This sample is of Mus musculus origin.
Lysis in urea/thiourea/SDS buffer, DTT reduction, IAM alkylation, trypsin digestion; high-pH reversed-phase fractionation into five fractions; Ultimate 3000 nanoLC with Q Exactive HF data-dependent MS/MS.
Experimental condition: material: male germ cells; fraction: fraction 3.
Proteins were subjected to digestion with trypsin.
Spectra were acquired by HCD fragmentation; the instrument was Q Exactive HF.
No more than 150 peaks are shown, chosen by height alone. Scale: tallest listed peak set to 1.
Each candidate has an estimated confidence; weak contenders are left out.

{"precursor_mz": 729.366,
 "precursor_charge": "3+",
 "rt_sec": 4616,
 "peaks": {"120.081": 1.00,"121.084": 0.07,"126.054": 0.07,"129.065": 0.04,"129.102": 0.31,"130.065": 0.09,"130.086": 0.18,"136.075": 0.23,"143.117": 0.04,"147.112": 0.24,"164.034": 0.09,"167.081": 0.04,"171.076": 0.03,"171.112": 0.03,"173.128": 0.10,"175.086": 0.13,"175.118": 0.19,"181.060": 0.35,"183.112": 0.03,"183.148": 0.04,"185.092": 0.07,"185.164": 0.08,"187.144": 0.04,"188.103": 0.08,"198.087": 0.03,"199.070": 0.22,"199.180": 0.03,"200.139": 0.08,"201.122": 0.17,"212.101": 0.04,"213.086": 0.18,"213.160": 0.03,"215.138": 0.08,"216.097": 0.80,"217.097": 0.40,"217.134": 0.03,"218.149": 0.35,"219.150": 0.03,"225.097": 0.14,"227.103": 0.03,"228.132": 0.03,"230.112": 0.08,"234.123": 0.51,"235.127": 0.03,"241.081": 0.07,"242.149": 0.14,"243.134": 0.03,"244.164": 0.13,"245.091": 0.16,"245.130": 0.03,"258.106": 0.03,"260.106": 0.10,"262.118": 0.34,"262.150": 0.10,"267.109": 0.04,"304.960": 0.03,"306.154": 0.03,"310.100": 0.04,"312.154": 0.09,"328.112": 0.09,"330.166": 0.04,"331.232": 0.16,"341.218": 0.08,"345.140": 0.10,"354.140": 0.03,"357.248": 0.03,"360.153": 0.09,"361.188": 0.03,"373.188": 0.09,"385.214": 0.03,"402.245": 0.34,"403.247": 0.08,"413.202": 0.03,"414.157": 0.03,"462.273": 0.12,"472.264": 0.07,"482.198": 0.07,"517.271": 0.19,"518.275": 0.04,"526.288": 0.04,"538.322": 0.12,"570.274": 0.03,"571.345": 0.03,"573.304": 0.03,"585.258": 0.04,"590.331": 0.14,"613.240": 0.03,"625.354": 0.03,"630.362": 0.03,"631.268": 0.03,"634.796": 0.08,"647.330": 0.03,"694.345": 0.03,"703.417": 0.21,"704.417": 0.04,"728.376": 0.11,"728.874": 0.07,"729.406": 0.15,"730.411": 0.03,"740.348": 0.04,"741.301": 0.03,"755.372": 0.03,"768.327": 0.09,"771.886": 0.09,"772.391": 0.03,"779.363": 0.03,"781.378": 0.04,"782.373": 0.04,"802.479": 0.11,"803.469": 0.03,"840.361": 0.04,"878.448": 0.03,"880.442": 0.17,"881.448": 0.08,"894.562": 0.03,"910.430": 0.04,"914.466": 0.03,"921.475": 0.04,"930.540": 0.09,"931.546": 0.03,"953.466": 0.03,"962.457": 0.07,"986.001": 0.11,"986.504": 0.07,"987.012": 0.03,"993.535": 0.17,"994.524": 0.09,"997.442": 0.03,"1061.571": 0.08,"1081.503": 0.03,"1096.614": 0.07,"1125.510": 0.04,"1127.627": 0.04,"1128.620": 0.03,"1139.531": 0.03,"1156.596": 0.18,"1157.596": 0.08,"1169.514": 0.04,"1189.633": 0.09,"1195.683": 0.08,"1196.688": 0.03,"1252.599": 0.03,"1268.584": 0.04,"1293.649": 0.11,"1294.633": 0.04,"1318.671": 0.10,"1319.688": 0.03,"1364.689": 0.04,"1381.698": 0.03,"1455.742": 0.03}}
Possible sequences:
  SQESLVSHEQMQVLQMIAK	99%
Modifications: none | Matched intensity: 34% | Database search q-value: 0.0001 | Source protein: Zinc finger protein 541 (Znf541, Q0GGX2) | Organism: Mus musculus | Stretches of unproven order: S1-Q2, S4-V6
Ion assignments:
y(1)	147.112
y(2)	218.149
y(3)	331.232
y(4)	462.273
y(5)	590.331
y(6)	703.417
y(7)	802.479
y(8)	930.540
y(9)	1061.571
y(10)	1189.633
y(11)	1318.671
y(12)	1455.742
y(13)^2	771.886
y(16)^2	921.475
y(17)^2	986.001
b(2)	216.097
b(3)	345.140
b(9)	997.442
b(10)	1125.510
y(1)-H2O	129.102
y(1)-NH3	130.086
y(2)-H2O	200.139
y(2)-NH3	201.122
y(5)-NH3	573.304
b(2)-H2O	198.087
b(2)-NH3	199.070
b(3)-NH3	328.112
b(4)-H2O	414.157
a(2)	188.103
internal ESL-H2O	312.154
internal ESL	330.166
internal QVL	341.218
internal SHE	354.140
internal LQM	373.188
internal SHEQ	482.198
y(2) isotope	219.150
y(6) isotope	704.417
y(13)^2 isotope	772.391
y(8) isotope	931.546
y(17)^2 isotope	986.504
y(17)^2 2nd isotope	987.012